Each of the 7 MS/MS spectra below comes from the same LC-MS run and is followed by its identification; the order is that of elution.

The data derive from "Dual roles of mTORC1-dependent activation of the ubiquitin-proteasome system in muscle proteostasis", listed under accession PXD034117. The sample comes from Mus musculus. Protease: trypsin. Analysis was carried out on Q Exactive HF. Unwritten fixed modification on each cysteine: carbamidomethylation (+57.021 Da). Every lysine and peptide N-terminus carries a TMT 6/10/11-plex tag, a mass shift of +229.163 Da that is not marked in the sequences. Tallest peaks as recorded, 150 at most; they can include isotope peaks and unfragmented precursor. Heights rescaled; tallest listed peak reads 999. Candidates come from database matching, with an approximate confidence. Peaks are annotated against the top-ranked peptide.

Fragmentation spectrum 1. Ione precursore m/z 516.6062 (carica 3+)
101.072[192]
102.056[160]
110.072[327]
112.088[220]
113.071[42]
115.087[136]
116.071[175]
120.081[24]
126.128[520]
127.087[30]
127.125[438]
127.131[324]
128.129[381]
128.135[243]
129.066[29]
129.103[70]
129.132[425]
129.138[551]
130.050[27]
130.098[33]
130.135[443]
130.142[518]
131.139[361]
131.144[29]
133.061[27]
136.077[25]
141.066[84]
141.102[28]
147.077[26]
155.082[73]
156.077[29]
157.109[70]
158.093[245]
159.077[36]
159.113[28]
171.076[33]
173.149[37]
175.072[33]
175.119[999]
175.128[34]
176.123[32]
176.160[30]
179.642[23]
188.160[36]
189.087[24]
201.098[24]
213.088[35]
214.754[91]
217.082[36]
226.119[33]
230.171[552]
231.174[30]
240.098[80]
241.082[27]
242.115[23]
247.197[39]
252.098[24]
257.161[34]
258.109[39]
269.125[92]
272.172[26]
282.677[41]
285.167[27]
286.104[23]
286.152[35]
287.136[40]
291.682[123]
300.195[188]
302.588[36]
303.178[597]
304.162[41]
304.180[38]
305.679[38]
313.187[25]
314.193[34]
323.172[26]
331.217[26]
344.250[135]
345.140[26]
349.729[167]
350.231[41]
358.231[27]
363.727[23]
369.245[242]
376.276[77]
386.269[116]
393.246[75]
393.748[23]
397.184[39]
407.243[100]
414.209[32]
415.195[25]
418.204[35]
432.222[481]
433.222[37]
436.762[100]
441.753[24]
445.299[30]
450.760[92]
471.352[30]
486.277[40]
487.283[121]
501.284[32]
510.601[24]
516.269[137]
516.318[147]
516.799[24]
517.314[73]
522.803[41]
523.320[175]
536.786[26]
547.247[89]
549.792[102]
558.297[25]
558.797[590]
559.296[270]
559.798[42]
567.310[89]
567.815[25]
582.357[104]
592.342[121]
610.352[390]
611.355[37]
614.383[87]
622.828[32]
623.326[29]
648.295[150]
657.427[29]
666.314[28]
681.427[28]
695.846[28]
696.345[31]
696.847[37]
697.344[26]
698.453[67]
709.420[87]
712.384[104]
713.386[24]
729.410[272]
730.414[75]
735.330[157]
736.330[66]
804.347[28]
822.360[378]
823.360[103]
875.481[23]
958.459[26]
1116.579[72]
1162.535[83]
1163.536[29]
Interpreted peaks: y(1) +R = 175.12, y(2) +E = 304.16, y(3) +Q = 432.22, y(4) +D = 547.25, y(5) +T = 648.30, y(6) +S = 735.33, y(7) +S = 822.36, y(11) = 1162.54, b(1) +R = 386.27, b(4)^2 +PGS = 314.19, b(5)^2 +V = 363.73, b(6)^2 +S = 407.24, b(7)^2 +S = 450.76, b(8)^2 +T = 501.28, b(9) +D = 1116.58, b(9)^2 = 558.80, b(10)^2 +Q = 622.83, y(1)-18 = 157.11, y(1)-17 = 158.09, y(2)-18 = 286.15, y(2)-17 = 287.14, y(3)-18 = 414.21, y(3)-17 = 415.20, y(7)-18 = 804.35, b(3)-17 = 523.32, b(4)-17 = 610.35, b(4)-17^2 = 305.68, b(5)-17 = 709.42, b(7)-18^2 = 441.75, b(9)-18^2 = 549.79, precursor-18^3 = 510.60, PG-28 internal = 127.09, SS-28 internal = 147.08, PG internal = 155.08, ST-18 internal = 171.08, SS internal = 175.07, ST internal = 189.09, TD internal = 217.08, QE-18 internal = 240.10, PGS internal = 242.12, QE internal = 258.11, TDQ internal = 345.14, imm Q = 101.07, imm E = 102.06, imm R-17 = 112.09, whole tag = 230.17, tag reporter = 126.13, tag reporter = 127.13, tag reporter = 127.13, tag reporter = 128.13, tag reporter = 128.14, tag reporter = 129.13, tag reporter = 129.14, tag reporter = 130.14, tag reporter = 130.14, tag reporter = 131.14, tag reporter = 131.14, y(1) iso1 = 176.12, whole tag iso1 = 231.17, y(3) iso1 = 433.22, b(9)^2 iso1 = 559.30, b(9)^2 iso2 = 559.80, b(4)-17 iso1 = 611.36, b(10)^2 iso1 = 623.33, y(6) iso1 = 736.33, y(7) iso1 = 823.36, y(11) iso1 = 1163.54
Rank 1: RPGSVSSTDQER (confidence 99%)
Chemical formula: C59[13C]4H107N20[15N]O24
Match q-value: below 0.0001
Precursor neutral mass: 1546.797 Da

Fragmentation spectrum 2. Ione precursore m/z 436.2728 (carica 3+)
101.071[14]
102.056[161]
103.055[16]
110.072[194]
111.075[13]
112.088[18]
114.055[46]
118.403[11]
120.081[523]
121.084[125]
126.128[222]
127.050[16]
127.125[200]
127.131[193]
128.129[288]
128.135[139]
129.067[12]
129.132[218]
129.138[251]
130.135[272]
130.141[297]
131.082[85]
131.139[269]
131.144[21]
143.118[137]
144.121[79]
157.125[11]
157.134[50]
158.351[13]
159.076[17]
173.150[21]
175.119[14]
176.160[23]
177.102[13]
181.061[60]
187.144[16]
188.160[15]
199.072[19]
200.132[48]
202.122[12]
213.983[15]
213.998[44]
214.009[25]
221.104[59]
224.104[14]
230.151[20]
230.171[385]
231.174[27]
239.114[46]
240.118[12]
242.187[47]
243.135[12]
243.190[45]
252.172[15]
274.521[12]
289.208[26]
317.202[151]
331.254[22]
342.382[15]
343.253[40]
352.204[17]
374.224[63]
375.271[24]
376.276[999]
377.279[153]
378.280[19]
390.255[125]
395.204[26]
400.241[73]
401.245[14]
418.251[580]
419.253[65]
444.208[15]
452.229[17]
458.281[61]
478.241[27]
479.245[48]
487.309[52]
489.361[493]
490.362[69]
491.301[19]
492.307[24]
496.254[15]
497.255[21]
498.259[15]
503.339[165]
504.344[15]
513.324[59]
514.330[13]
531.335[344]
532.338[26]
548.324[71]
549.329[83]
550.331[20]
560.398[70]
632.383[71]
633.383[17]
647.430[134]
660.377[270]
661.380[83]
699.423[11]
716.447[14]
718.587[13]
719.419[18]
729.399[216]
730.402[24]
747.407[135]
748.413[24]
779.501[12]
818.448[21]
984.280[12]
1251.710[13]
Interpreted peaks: y(1) +K = 376.28, y(2) +L = 489.36, y(3) +A = 560.40, y(4) +S = 647.43, b(1) +S = 317.20, b(2) +T = 418.25, b(3) +I = 531.34, b(4) +E = 660.38, b(5) +S = 747.41, b(6) +A = 818.45, b(2)-18 = 400.24, b(3)-18 = 513.32, b(5)-18 = 729.40, a(1) = 289.21, a(2) = 390.26, a(3) = 503.34, a(4) = 632.38, a(5) = 719.42, SA-28 internal = 131.08, SA internal = 159.08, IE internal = 243.14, imm E = 102.06, whole tag = 230.17, tag reporter = 126.13, tag reporter = 127.13, tag reporter = 127.13, tag reporter = 128.13, tag reporter = 128.14, tag reporter = 129.13, tag reporter = 129.14, tag reporter = 130.14, tag reporter = 130.14, tag reporter = 131.14, tag reporter = 131.14, whole tag iso1 = 231.17, y(1) iso1 = 377.28, y(1) iso2 = 378.28, b(2)-18 iso1 = 401.25, b(2) iso1 = 419.25, y(2) iso1 = 490.36, a(3) iso1 = 504.34, b(3)-18 iso1 = 514.33, b(3) iso1 = 532.34, a(4) iso1 = 633.38, b(4) iso1 = 661.38, b(5)-18 iso1 = 730.40, b(5) iso1 = 748.41
Rank 1: STIESALK (confidence 99%)
Chemical formula: C52[13C]8H105N11[15N]2O18
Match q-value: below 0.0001
Precursor neutral mass: 1305.797 Da

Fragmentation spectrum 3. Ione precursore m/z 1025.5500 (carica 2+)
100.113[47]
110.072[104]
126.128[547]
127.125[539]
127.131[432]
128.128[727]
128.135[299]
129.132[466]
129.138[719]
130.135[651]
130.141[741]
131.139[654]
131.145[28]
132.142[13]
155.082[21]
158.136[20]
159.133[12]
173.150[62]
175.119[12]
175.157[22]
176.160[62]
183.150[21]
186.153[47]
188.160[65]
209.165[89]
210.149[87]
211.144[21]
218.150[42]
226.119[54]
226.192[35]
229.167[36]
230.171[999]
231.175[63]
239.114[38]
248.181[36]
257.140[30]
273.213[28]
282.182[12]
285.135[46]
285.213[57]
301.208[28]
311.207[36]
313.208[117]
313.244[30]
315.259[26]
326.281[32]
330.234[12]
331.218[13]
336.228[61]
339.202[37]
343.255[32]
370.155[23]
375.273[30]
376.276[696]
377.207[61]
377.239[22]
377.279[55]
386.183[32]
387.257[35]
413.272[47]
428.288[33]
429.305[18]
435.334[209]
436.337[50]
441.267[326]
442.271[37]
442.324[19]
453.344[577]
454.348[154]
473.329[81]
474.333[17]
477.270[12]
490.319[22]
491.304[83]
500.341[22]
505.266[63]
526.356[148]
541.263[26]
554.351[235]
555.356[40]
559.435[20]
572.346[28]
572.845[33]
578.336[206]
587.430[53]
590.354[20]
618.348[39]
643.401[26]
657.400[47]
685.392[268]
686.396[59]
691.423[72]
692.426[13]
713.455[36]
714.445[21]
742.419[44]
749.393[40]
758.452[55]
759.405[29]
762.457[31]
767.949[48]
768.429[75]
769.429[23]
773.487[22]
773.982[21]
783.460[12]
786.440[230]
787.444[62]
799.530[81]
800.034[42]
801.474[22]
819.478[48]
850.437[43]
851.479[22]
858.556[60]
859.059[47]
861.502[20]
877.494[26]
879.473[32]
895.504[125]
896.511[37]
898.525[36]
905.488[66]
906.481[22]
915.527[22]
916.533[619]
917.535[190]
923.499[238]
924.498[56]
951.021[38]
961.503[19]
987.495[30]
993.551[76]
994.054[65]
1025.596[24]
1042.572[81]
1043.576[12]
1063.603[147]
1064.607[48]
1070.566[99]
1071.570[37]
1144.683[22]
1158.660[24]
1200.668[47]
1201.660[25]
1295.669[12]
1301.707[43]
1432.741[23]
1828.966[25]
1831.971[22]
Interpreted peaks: y(1) +K = 376.28, y(2) +D = 491.30, y(3) +S = 578.34, y(4) +I = 691.42, y(5) +A = 762.46, y(6) +G = 819.48, y(7) +P = 916.53, y(8) +F = 1063.60, y(9) +H = 1200.67, y(10) +T = 1301.71, y(11) +M = 1432.74, b(1) +M(ox) = 377.21, b(2) +Q = 505.27, b(3) +I = 618.35, b(4) +M = 749.39, b(5) +T = 850.44, b(6) +H = 987.50, y(6)-18 = 801.47, y(7)-18 = 898.53, b(2)-64 = 441.27, b(3)-64 = 554.35, b(4)-64 = 685.39, b(5)-64 = 786.44, b(6)-64 = 923.50, b(7)-64 = 1070.57, a(2) = 477.27, a(3) = 590.35, precursor-64^2 = 993.55, PGA internal = 226.12, PGAI internal = 339.20, MTH internal = 370.16, THF internal = 386.18, PGAISD internal = 541.26, imm H = 110.07, whole tag = 230.17, tag reporter = 126.13, tag reporter = 127.13, tag reporter = 127.13, tag reporter = 128.13, tag reporter = 128.14, tag reporter = 129.13, tag reporter = 129.14, tag reporter = 130.14, tag reporter = 130.14, tag reporter = 131.14, tag reporter = 131.15, tag reporter iso1 = 132.14, whole tag iso1 = 231.18, y(1) iso1 = 377.28, b(2)-64 iso1 = 442.27, b(3)-64 iso1 = 555.36, b(4)-64 iso1 = 686.40, y(4) iso1 = 692.43, b(5)-64 iso1 = 787.44, y(7) iso1 = 917.54, b(6)-64 iso1 = 924.50, precursor-64^2 iso1 = 994.05, y(8) iso1 = 1064.61, b(7)-64 iso1 = 1071.57
Rank 1: M(ox)QIMTHFPGAISDK (confidence 99%)
Chemical formula: C85[13C]8H150N20[15N]2O25S2
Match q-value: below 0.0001
Precursor neutral mass: 2049.085 Da

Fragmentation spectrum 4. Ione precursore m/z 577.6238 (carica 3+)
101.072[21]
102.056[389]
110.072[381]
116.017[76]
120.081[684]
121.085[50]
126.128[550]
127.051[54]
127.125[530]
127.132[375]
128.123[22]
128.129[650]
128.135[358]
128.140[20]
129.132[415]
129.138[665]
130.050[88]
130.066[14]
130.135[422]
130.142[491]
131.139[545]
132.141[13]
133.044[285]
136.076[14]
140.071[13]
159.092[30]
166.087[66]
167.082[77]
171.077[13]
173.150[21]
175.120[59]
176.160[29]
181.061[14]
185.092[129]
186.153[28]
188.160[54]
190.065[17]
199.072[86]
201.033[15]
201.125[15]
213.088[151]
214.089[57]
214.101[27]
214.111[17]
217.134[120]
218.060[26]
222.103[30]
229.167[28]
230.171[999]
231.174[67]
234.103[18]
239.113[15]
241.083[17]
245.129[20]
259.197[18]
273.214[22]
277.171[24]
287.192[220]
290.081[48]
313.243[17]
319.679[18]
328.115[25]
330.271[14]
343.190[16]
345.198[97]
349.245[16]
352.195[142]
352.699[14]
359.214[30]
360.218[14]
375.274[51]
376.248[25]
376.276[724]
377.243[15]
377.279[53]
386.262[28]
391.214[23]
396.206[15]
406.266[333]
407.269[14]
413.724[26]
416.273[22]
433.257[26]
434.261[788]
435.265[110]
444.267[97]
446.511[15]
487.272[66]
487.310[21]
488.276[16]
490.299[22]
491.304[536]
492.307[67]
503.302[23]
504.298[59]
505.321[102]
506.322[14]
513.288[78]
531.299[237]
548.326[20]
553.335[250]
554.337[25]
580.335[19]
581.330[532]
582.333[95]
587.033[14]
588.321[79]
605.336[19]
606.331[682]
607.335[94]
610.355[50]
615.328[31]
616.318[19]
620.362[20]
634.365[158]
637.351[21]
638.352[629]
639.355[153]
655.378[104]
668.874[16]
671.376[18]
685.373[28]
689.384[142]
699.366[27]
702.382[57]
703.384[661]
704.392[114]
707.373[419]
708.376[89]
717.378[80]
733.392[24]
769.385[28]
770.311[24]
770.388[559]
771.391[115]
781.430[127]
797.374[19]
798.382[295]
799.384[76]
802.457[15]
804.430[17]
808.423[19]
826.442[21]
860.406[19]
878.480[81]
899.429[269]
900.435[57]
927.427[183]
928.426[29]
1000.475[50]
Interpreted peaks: y(1) +K = 376.28, y(2) +D = 491.30, y(3) +D = 606.33, y(4) +P = 703.38, y(4)^2 = 352.20, y(5) +T = 804.43, b(1) +G = 287.19, b(2) +F = 434.26, b(3) +F = 581.33, b(4) +G = 638.35, b(5) +C = 798.38, b(6) +E = 927.43, y(3)-18 = 588.32, y(4)-18 = 685.37, y(4)-18^2 = 343.19, a(1) = 259.20, a(2) = 406.27, a(3) = 553.34, a(4) = 610.36, a(5) = 770.39, a(6) = 899.43, PD-28 internal = 185.09, GC-28 internal = 190.07, PD internal = 213.09, GC internal = 218.06, CE internal = 290.08, PDD internal = 328.12, imm E = 102.06, imm F = 120.08, imm C(cam) = 133.04, whole tag = 230.17, tag reporter = 126.13, tag reporter = 127.13, tag reporter = 127.13, tag reporter = 128.12, tag reporter = 128.13, tag reporter = 128.14, tag reporter = 128.14, tag reporter = 129.13, tag reporter = 129.14, tag reporter = 130.14, tag reporter = 130.14, tag reporter = 131.14, imm F iso1 = 121.09, tag reporter iso1 = 132.14, PD internal iso1 = 214.09, whole tag iso1 = 231.17, y(4)^2 iso1 = 352.70, y(1) iso1 = 377.28, a(2) iso1 = 407.27, b(2) iso1 = 435.27, y(2) iso1 = 492.31, a(3) iso1 = 554.34, b(3) iso1 = 582.33, y(3) iso1 = 607.34, b(4) iso1 = 639.36, y(4) iso1 = 704.39, a(5) iso1 = 771.39, b(5) iso1 = 799.38, a(6) iso1 = 900.44, b(6) iso1 = 928.43
Rank 1: GFFGCETPDDK (confidence 99%)
Chemical formula: C71[13C]8H117N15[15N]2O24S
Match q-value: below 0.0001
Precursor neutral mass: 1729.850 Da
Likely also present: DVSWHPFEEK, 3+, precursor 577.98. Ions: b(2) = 444.27, y(2) = 505.32, b(3) = 531.30, y(3) = 634.37, b(4) = 717.38, y(4) = 781.43, y(5) = 878.48

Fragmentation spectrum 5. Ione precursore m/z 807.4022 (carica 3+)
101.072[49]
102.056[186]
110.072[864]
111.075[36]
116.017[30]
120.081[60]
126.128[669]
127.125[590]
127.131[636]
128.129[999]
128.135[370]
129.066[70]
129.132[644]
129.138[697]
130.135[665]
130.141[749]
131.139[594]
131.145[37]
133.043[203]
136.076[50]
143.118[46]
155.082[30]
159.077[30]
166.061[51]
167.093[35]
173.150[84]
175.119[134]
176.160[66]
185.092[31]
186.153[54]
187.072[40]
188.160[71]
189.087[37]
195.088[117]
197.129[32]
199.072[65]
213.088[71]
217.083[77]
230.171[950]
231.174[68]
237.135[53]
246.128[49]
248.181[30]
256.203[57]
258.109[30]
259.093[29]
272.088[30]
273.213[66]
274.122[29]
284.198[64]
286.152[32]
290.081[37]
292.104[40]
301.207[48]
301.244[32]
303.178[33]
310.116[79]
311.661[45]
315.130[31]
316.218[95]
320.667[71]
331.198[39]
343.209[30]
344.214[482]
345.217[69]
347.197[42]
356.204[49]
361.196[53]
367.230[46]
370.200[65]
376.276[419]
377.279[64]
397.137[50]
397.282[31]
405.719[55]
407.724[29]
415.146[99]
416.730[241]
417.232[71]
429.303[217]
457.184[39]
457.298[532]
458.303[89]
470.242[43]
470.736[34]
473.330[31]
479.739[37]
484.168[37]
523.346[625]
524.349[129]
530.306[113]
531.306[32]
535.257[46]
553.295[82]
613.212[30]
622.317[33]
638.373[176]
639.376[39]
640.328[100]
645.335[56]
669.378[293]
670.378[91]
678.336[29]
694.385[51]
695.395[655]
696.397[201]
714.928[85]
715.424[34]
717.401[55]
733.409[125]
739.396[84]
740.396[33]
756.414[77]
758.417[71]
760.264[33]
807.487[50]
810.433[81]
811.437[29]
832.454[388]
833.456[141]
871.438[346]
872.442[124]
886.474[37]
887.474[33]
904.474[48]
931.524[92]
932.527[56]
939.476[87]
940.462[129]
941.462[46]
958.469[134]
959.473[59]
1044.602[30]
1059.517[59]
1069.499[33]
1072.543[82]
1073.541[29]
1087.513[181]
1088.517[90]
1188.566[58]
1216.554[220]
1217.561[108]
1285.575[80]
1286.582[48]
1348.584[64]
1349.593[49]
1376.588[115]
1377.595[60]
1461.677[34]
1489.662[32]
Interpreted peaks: y(1) +K = 376.28, y(2) +F = 523.35, y(3) +D = 638.37, y(4) +G = 695.40, y(5) +H = 832.45, y(5)^2 = 416.73, y(6) +V = 931.52, y(7) +L = 1044.60, b(1) +N = 344.21, b(2) +L = 457.30, b(4) +PD = 669.38, b(5) +S = 756.41, b(6) +D = 871.44, b(7) +S = 958.47, b(8) +E = 1087.51, b(9) +E = 1216.55, b(10) +C = 1376.59, b(11) +L = 1489.66, y(5)-18^2 = 407.72, b(7)-18 = 940.46, b(8)-18 = 1069.50, a(1) = 316.22, a(2) = 429.30, a(8) = 1059.52, a(9) = 1188.57, a(10) = 1348.58, a(11) = 1461.68, HG-28 internal = 167.09, PD-28 internal = 185.09, SE-28 internal = 189.09, HG internal = 195.09, SE-18 internal = 199.07, PD internal = 213.09, SE internal = 217.08, VH internal = 237.14, CL-28 internal = 246.13, EE internal = 259.09, CL internal = 274.12, EC internal = 290.08, HGD internal = 310.12, PDSD internal = 415.15, HGDF internal = 457.18, imm E = 102.06, imm H = 110.07, imm F = 120.08, imm C(cam) = 133.04, whole tag = 230.17, tag reporter = 126.13, tag reporter = 127.13, tag reporter = 127.13, tag reporter = 128.13, tag reporter = 128.14, tag reporter = 129.13, tag reporter = 129.14, tag reporter = 130.14, tag reporter = 130.14, tag reporter = 131.14, tag reporter = 131.15, imm H iso1 = 111.08, whole tag iso1 = 231.17, b(1) iso1 = 345.22, y(1) iso1 = 377.28, y(5)^2 iso1 = 417.23, b(2) iso1 = 458.30, y(2) iso1 = 524.35, y(3) iso1 = 639.38, b(4) iso1 = 670.38, y(4) iso1 = 696.40, y(5) iso1 = 833.46, b(6) iso1 = 872.44, y(6) iso1 = 932.53, b(7)-18 iso1 = 941.46, b(7) iso1 = 959.47, b(8) iso1 = 1088.52, b(9) iso1 = 1217.56, a(10) iso1 = 1349.59, b(10) iso1 = 1377.60
Rank 1: NLPDSDSEECLVHGDFK (confidence 99%)
Chemical formula: C98[13C]8H164N24[15N]2O36S
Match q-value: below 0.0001
Precursor neutral mass: 2419.185 Da

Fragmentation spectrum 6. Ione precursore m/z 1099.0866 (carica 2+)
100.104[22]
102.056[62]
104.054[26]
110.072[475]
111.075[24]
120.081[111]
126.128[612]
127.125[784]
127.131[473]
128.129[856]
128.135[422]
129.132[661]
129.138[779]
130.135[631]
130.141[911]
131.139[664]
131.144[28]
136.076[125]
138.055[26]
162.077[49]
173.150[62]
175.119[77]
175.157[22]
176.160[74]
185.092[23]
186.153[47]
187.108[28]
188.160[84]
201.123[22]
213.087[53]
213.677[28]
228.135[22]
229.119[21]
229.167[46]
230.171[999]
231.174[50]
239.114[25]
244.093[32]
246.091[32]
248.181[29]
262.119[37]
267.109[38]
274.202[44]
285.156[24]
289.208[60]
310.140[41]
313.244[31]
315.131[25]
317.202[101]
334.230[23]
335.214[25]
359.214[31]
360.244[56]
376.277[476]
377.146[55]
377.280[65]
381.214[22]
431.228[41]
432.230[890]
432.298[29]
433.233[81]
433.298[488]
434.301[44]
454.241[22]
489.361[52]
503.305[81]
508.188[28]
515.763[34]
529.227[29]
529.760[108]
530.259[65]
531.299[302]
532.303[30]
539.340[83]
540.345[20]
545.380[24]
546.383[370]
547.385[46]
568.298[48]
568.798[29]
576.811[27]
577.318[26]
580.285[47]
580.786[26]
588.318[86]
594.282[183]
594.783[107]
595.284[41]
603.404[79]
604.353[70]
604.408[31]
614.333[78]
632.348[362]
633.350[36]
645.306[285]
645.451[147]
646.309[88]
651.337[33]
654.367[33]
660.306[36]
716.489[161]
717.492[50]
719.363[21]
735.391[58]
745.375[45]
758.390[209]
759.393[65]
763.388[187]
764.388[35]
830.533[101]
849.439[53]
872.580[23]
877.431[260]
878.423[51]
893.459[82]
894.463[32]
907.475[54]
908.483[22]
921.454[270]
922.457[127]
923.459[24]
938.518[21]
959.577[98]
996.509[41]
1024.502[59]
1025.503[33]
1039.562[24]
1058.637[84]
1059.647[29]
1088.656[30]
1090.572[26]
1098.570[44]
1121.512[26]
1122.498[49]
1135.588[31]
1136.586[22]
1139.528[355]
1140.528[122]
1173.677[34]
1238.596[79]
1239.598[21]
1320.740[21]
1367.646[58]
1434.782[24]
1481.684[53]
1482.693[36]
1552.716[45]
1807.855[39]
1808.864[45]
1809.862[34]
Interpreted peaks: y(1) +K = 376.28, y(2) +G = 433.30, y(3) +L = 546.38, y(4) +V = 645.45, y(5) +A = 716.49, y(6) +N = 830.53, y(7) +E = 959.58, y(8) +V = 1058.64, y(9) +D = 1173.68, y(10) +F = 1320.74, y(11) +N = 1434.78, b(1) +S = 317.20, b(2) +D = 432.23, b(3) +V = 531.30, b(4) +T = 632.35, b(5) +M = 763.39, b(6) +N = 877.43, b(7) +F = 1024.50, b(8) +D = 1139.53, b(9) +V = 1238.60, b(10) +E = 1367.65, b(11) +N = 1481.68, b(12) +A = 1552.72, b(4)-18 = 614.33, b(5)-18 = 745.38, b(8)-18 = 1121.51, b(8)-17 = 1122.50, a(1) = 289.21, a(3) = 503.31, a(4) = 604.35, a(5) = 735.39, a(6) = 849.44, a(7) = 996.51, precursor-17^2 = 1090.57, VT internal = 201.12, VE internal = 229.12, EN internal = 244.09, MN internal = 246.09, NF internal = 262.12, NAV internal = 285.16, ENA internal = 315.13, NFD internal = 377.15, MNFD internal = 508.19, imm E = 102.06, imm M = 104.05, imm F = 120.08, whole tag = 230.17, tag reporter = 126.13, tag reporter = 127.13, tag reporter = 127.13, tag reporter = 128.13, tag reporter = 128.14, tag reporter = 129.13, tag reporter = 129.14, tag reporter = 130.14, tag reporter = 130.14, tag reporter = 131.14, tag reporter = 131.14, whole tag iso1 = 231.17, y(1) iso1 = 377.28, b(2) iso1 = 433.23, y(2) iso1 = 434.30, b(3) iso1 = 532.30, y(3) iso1 = 547.39, b(4) iso1 = 633.35, y(5) iso1 = 717.49, b(5) iso1 = 764.39, b(7) iso1 = 1025.50, y(8) iso1 = 1059.65, b(8) iso1 = 1140.53, b(9) iso1 = 1239.60, b(11) iso1 = 1482.69
Rank 1: SDVTMNFDVENAVLGK (confidence 99%)
Chemical formula: C90[13C]8H159N21[15N]2O31S
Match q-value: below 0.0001
Precursor neutral mass: 2196.159 Da

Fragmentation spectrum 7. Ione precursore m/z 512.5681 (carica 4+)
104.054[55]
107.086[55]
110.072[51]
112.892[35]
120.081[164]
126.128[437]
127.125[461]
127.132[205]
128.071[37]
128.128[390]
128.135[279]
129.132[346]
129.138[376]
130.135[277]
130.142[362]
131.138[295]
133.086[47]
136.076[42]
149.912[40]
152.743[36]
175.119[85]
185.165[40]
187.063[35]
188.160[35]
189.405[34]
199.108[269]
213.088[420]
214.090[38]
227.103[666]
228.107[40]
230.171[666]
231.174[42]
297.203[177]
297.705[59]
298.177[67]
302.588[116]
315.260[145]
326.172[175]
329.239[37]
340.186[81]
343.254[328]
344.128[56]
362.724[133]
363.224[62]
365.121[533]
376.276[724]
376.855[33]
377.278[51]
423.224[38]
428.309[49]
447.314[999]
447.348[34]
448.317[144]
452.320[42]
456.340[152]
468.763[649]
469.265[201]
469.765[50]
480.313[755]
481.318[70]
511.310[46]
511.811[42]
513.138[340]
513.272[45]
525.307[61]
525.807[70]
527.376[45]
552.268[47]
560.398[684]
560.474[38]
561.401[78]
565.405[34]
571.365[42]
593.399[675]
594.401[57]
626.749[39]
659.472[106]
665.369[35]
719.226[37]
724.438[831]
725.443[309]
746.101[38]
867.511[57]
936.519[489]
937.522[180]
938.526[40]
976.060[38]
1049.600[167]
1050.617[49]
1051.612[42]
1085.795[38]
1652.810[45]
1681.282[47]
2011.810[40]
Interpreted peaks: y(1) +K = 376.28, y(2) +A = 447.31, y(3) +L = 560.40, y(4) +V = 659.47, b(1) +I = 343.25, b(2) +H = 480.31, b(3) +I = 593.40, b(3)^2 = 297.20, b(4) +M = 724.44, b(4)^2 = 362.72, b(6) +PD = 936.52, b(6)^2 = 468.76, b(7) +I = 1049.60, b(7)^2 = 525.31, a(1) = 315.26, a(2) = 452.32, a(3) = 565.41, PE-28 internal = 199.11, PD internal = 213.09, PE internal = 227.10, PDI internal = 326.17, IPE internal = 340.19, MPD internal = 344.13, PDIP internal = 423.22, PDIPE internal = 552.27, imm M = 104.05, imm H = 110.07, whole tag = 230.17, tag reporter = 126.13, tag reporter = 127.13, tag reporter = 127.13, tag reporter = 128.13, tag reporter = 128.14, tag reporter = 129.13, tag reporter = 129.14, tag reporter = 130.14, tag reporter = 130.14, tag reporter = 131.14, PD internal iso1 = 214.09, PE internal iso1 = 228.11, whole tag iso1 = 231.17, b(3)^2 iso1 = 297.71, b(4)^2 iso1 = 363.22, y(1) iso1 = 377.28, y(2) iso1 = 448.32, b(6)^2 iso1 = 469.27, b(6)^2 iso2 = 469.77, b(2) iso1 = 481.32, b(7)^2 iso1 = 525.81, y(3) iso1 = 561.40, b(3) iso1 = 594.40, b(4) iso1 = 725.44, b(6) iso1 = 937.52, b(6) iso2 = 938.53
Rank 1: IHIMPDIPEIVLAK (confidence 99%)
Chemical formula: C90[13C]8H165N19[15N]2O23S
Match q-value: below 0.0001
Precursor neutral mass: 2046.243 Da